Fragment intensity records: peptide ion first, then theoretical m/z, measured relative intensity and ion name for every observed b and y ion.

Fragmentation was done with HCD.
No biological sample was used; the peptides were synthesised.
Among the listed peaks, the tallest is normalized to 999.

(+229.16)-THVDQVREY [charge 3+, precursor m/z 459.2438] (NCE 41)
182.081 | 50 (y1); 234.642 | 200 (b2(2+)); 284.176 | 20 (b3(2+)); 311.124 | 10 (y2); 331.218 | 699 (b1);
341.690 | 150 (b4(2+)); 405.719 | 50 (b5(2+)); 467.225 | 100 (y3); 468.277 | 999 (b2); 566.293 | 160 (y4);
682.372 | 100 (b4); 694.352 | 400 (y5); 809.379 | 440 (y6); 908.447 | 80 (y7)

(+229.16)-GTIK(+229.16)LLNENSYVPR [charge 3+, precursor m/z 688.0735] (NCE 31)
175.119 | 849 (y1); 272.172 | 729 (y2); 287.192 | 110 (b1); 371.240 | 160 (y3); 388.239 | 150 (b2);
429.794 | 420 (b4(2+)); 486.336 | 739 (b5(2+)); 501.323 | 210 (b3); 534.303 | 100 (y4); 542.878 | 799 (b6(2+));
599.900 | 470 (b7(2+)); 621.336 | 440 (y5); 664.421 | 709 (b8(2+)); 721.443 | 360 (b9(2+)); 735.378 | 440 (y6);
764.959 | 869 (b10(2+)); 781.449 | 110 (y11(2+)); 837.991 | 240 (y12(2+)); 846.490 | 999 (b11(2+)); 864.421 | 220 (y7);
888.514 | 120 (y13(2+)); 896.024 | 719 (b12(2+)); 978.464 | 460 (y8); 1091.548 | 190 (y9)

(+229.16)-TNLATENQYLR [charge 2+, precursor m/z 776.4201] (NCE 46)
175.119 | 999 (y1); 288.203 | 150 (y2); 331.218 | 420 (b1); 445.261 | 969 (b2); 451.266 | 120 (y3);
558.345 | 769 (b3); 579.325 | 70 (y4); 629.382 | 609 (b4); 693.368 | 190 (y5); 730.430 | 220 (b5);
822.410 | 40 (y6); 859.472 | 170 (b6); 923.458 | 30 (y7); 973.515 | 100 (b7); 994.495 | 50 (y8);
1101.574 | 10 (b8); 1107.579 | 30 (y9); 1221.622 | 20 (y10)

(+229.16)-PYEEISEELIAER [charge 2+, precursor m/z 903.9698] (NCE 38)
175.119 | 999 (y1); 304.162 | 97 (y2); 375.199 | 161 (y3); 488.283 | 97 (y4); 490.286 | 258 (b2);
601.367 | 419 (y5); 619.329 | 387 (b3); 730.409 | 290 (y6); 748.371 | 580 (b4); 859.452 | 97 (y7);
861.456 | 419 (b5); 946.484 | 290 (y8); 948.488 | 226 (b6); 1059.568 | 387 (y9); 1077.530 | 258 (b7);
1188.611 | 290 (y10); 1206.573 | 548 (b8); 1317.653 | 161 (y11); 1319.657 | 258 (b9); 1432.741 | 64 (b10);
1480.717 | 97 (y12)

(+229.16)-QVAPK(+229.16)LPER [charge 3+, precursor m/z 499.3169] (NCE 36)
175.119 | 999 (y1); 304.162 | 20 (y2); 358.229 | 340 (b1); 401.214 | 130 (y3); 457.297 | 320 (b2);
484.808 | 240 (y6(2+)); 491.826 | 679 (b5(2+)); 514.298 | 50 (y4); 520.327 | 210 (y7(2+)); 528.334 | 270 (b3);
548.368 | 729 (b6(2+)); 569.861 | 340 (y8(2+)); 625.387 | 70 (b4); 661.416 | 759 (b8(2+)); 968.609 | 160 (y6);
1039.646 | 110 (y7); 1138.715 | 80 (y8)

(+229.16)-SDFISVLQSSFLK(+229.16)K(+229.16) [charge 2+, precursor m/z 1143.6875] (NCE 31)
376.276 | 699 (y1); 432.229 | 999 (b2); 579.298 | 599 (b3); 692.382 | 869 (b4); 704.950 | 130 (y8(2+));
733.534 | 450 (y2); 779.414 | 569 (b5); 798.000 | 150 (y10(2+)); 846.618 | 170 (y3); 878.482 | 729 (b6);
928.076 | 539 (y12(2+)); 956.053 | 659 (b13(2+)); 985.590 | 230 (y13(2+)); 991.566 | 769 (b7); 993.686 | 160 (y4);
1080.718 | 350 (y5); 1119.625 | 539 (b8); 1167.750 | 739 (y6); 1206.657 | 210 (b9); 1295.809 | 709 (y7);
1408.893 | 669 (y8); 1507.961 | 160 (y9); 1594.993 | 609 (y10); 1855.146 | 210 (y12)

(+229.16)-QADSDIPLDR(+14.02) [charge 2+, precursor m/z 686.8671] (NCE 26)
189.135 | 889 (y1); 304.162 | 20 (y2); 358.229 | 250 (b1); 429.266 | 90 (b2); 514.298 | 210 (y4);
544.293 | 579 (b3); 627.382 | 979 (y5); 631.325 | 30 (b4); 746.352 | 999 (b5); 829.441 | 370 (y7);
859.436 | 350 (b6); 944.468 | 50 (y8); 1015.505 | 140 (y9); 1069.573 | 40 (b8); 1184.600 | 350 (b9)

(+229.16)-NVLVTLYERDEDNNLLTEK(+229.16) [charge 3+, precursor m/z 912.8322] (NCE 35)
344.213 | 999 (b1); 376.276 | 969 (y1); 443.282 | 679 (b2); 505.318 | 390 (y2); 556.366 | 829 (b3);
606.366 | 749 (y3); 655.434 | 539 (b4); 716.904 | 170 (b10(2+)); 719.450 | 579 (y4); 756.482 | 380 (b5);
781.425 | 120 (b11(2+)); 788.412 | 220 (y11(2+)); 832.534 | 220 (y5); 838.938 | 929 (b12(2+)); 869.566 | 260 (b6);
895.960 | 110 (b13(2+)); 934.465 | 70 (y13(2+)); 946.577 | 110 (y6); 952.981 | 360 (b14(2+)); 1009.523 | 210 (b15(2+));
1032.629 | 120 (b7); 1041.531 | 220 (y15(2+)); 1060.620 | 649 (y7); 1066.065 | 220 (b16(2+)); 1091.065 | 210 (y16(2+));
1116.589 | 100 (b17(2+)); 1147.608 | 390 (y17(2+)); 1161.672 | 160 (b8); 1175.647 | 190 (y8); 1181.110 | 170 (b18(2+));
1197.142 | 180 (y18(2+)); 1304.690 | 110 (y9); 1419.716 | 90 (y10); 1676.869 | 70 (b12)

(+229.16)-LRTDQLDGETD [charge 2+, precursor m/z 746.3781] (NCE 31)
235.092 | 60 (y2); 343.254 | 10 (b1); 422.248 | 40 (b5(2+)); 478.790 | 90 (b6(2+)); 536.303 | 999 (b7(2+));
564.814 | 30 (b8(2+)); 629.335 | 150 (b9(2+)); 649.268 | 20 (y6); 679.859 | 100 (b10(2+)); 715.430 | 110 (b4);
777.326 | 20 (y7); 843.489 | 20 (b5); 956.573 | 30 (b6); 1071.600 | 10 (b7); 1257.664 | 20 (b9)

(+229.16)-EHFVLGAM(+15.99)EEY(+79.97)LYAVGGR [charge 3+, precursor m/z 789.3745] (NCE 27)
175.119 | 60 (y1); 232.140 | 70 (y2); 289.162 | 999 (y3); 322.174 | 320 (b3(2+)); 359.213 | 20 (b1);
371.708 | 539 (b4(2+)); 388.230 | 410 (y4); 428.250 | 200 (b5(2+)); 456.761 | 609 (b6(2+)); 459.267 | 579 (y5);
492.279 | 589 (b7(2+)); 496.272 | 190 (b2); 554.247 | 40 (y9(2+)); 565.797 | 609 (b8(2+)); 618.768 | 90 (y10(2+));
622.331 | 569 (y6); 630.318 | 390 (b9(2+)); 643.340 | 270 (b3); 692.286 | 300 (y11(2+)); 694.840 | 440 (b10(2+));
727.805 | 90 (y12(2+)); 735.415 | 360 (y7); 742.409 | 579 (b4); 756.315 | 70 (y13(2+)); 812.857 | 310 (y14(2+));
816.354 | 829 (b11(2+)); 855.493 | 480 (b5); 872.896 | 460 (b12(2+)); 912.514 | 190 (b6); 954.428 | 260 (b13(2+));
978.444 | 370 (y8); 983.551 | 280 (b7); 989.947 | 230 (b14(2+)); 1039.481 | 60 (b15(2+)); 1107.487 | 220 (y9);
1130.587 | 130 (b8); 1236.530 | 120 (y10); 1259.629 | 40 (b9); 1383.565 | 120 (y11); 1511.624 | 110 (y13)